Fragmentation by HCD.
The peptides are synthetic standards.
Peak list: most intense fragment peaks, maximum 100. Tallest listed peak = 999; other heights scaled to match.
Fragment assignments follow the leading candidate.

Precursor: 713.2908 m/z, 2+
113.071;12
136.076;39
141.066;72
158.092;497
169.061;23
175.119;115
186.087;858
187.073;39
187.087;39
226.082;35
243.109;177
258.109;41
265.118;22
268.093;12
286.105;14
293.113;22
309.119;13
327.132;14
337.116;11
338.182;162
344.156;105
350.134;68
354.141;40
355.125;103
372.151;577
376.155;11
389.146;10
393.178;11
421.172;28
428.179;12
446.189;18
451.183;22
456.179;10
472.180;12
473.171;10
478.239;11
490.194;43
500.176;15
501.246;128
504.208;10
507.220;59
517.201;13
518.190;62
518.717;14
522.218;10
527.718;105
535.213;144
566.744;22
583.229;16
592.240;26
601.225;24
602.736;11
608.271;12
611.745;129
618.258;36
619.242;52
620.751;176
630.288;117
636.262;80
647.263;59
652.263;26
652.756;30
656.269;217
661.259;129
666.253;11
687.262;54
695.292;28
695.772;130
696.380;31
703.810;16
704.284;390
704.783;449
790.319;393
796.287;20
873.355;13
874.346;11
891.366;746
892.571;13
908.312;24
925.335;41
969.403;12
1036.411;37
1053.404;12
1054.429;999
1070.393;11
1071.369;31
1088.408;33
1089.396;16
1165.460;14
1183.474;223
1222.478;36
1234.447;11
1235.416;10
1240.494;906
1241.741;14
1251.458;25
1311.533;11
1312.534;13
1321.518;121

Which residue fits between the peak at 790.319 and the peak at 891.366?
The peaks are 101.047 apart, matching threonine (T) with residue mass 101.048.

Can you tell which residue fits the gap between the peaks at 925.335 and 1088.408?
Taking the difference yields 163.073, in agreement with tyrosine (Y), residue mass 163.063.

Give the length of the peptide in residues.
Its length is 11 residues.

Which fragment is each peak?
{"175.12": "y1 +R", "338.18": "y2 +Y", "501.25": "y3 +Y", "630.29": "y4 +E", "790.32": "y5 +C[Carbamidomethyl]", "891.37": "y6 +T", "446.19": "y6^2+", "1054.43": "y7 +Y", "527.72": "y7^2+", "1183.47": "y8 +E", "592.24": "y8^2+", "1240.49": "y9 +G", "620.75": "y9^2+", "1311.53": "y10 +A", "656.27": "y10^2+", "186.09": "b2 +NA", "243.11": "b3 +G", "372.15": "b4 +E", "535.21": "b5 +Y", "636.26": "b6 +T", "796.29": "b7 +C[Carbamidomethyl]", "925.34": "b8 +E", "1088.41": "b9 +Y", "1251.46": "b10 +Y", "873.36": "y6-H2O", "874.35": "y6-NH3", "1036.41": "y7-H2O", "518.72": "y7-H2O^2+", "1165.46": "y8-H2O", "583.23": "y8-H2O^2+", "1222.48": "y9-H2O", "611.75": "y9-H2O^2+", "647.26": "y10-H2O^2+", "169.06": "b2-NH3", "226.08": "b3-NH3", "354.14": "b4-H2O", "355.13": "b4-NH3", "517.20": "b5-H2O", "518.19": "b5-NH3", "618.26": "b6-H2O", "619.24": "b6-NH3", "908.31": "b8-NH3", "1070.39": "b9-H2O", "1071.37": "b9-NH3", "158.09": "a2", "344.16": "a4", "507.22": "a5", "608.27": "a6", "704.28": "precursor-H2O^2+", "704.78": "precursor-NH3^2+", "187.07": "GE internal", "258.11": "AGE internal", "265.12": "YT internal", "293.11": "EY internal", "327.13": "YY internal", "350.13": "GEY internal", "421.17": "AGEY internal", "451.18": "GEYT internal", "456.18": "EYY internal", "136.08": "imm Y", "1312.53": "y10 isotope"}

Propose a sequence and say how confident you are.
NAGEYTC[Carbamidomethyl]EYYR
Reliability: 99%
Also possible: none found

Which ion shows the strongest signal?
The m/z 1054.429 peak is y7, meaning the last 7 residues (YTCEYYR), charge 1+.

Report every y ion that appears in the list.
y1, y2, y3, y4, y5, y6, y7, y8, y9 and y10.

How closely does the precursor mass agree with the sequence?
The mass error is +0.3 ppm, as the calculated m/z is 713.2906.

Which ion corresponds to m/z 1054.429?
m/z 1054.429 is y7: the last 7 residues (YTCEYYR), charge 1+.